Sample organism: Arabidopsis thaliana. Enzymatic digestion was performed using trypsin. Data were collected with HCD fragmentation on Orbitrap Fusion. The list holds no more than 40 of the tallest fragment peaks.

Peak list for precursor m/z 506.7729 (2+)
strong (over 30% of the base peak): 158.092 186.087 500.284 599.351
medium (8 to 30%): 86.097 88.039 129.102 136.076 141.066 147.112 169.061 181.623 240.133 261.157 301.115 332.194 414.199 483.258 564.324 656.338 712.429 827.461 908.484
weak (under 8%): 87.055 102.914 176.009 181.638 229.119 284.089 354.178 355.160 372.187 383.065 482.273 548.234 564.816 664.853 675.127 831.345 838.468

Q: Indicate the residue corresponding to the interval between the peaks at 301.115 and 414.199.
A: The interval measures 113.084 and matches leucine or isoleucine (L/I), residue mass 113.084.

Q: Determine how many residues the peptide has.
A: Length: 10 residues.

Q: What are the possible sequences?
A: NADIVPAANK
Reliability: confident, 99%

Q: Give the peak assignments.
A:
imm. L/I 86.097
a1 87.055
imm. D 88.039
y1-H2O 129.102
y1 147.112
a2 158.092
b2-NH3 169.061
b2 186.087
internal-DI 229.119
internal-PAA 240.133
y2 261.157
b3-NH3 284.089
b3 301.115
y3 332.194
internal-PAAN 354.178
b4 414.199
y5-NH3 483.258
y5 500.284
y6 599.351
y7 712.429
y8 827.461

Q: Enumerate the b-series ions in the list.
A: b2, b3 and b4.

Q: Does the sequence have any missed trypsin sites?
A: The peptide contains none.

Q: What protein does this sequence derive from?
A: Protein DETOXIFICATION 46, chloroplastic (DTX46, Q8W4G3), residues 230 to 239; the same sequence is also encoded elsewhere (other genes: 4).

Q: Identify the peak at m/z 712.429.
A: It is y7 at m/z 712.429: the last 7 residues (IVPAANK), charge 1+.